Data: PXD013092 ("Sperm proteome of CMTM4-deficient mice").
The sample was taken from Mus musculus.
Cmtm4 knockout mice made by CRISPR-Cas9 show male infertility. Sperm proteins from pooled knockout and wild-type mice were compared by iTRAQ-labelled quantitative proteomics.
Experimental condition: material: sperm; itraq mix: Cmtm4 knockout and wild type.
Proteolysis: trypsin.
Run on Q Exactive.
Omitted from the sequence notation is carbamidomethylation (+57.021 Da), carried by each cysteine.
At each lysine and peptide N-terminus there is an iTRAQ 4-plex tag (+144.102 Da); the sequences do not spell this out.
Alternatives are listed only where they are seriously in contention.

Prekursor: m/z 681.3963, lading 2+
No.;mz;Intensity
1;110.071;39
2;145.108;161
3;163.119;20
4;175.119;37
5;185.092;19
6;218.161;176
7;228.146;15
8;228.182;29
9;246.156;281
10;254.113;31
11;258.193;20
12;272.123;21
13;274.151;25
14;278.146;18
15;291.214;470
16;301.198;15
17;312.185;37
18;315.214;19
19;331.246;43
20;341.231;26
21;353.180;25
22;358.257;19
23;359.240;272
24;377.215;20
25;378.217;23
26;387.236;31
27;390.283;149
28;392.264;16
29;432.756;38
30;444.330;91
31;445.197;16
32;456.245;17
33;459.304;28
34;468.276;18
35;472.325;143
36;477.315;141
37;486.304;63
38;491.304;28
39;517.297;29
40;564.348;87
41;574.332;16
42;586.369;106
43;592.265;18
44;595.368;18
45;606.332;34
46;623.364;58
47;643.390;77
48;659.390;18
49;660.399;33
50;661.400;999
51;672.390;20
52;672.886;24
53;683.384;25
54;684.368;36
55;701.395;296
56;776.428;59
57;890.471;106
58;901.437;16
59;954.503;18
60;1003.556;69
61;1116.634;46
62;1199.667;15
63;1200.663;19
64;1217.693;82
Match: TLLNDPSSVK
Estimated confidence: secure, 99%
Error: -1.8 ppm
Matched intensity: 81%
Measured neutral mass: 1360.778 Da
What each peak is: 145.108 is whole tag | 185.092 is internal-PS | 218.161 is a1 | 246.156 is b1 | 254.113 is internal-PSS-H2O | 272.123 is internal-PSS | 291.214 is y1 | 331.246 is a2 | 341.231 is b2-H2O | 359.240 is b2 | 390.283 is y2 | 444.330 is a3 | 456.245 is internal-LLND | 459.304 is y3-H2O | 472.325 is b3 | 477.315 is y3 | 564.348 is y4 | 586.369 is b4 | 643.390 is y5-H2O | 661.400 is y5 | 672.390 is precursor-H2O++ | 672.886 is precursor-NH3++ | 683.384 is b5-H2O | 684.368 is b5-NH3 | 701.395 is b5 | 776.428 is y6 | 890.471 is y7 | 954.503 is b8-H2O | 1003.556 is y8 | 1116.634 is y9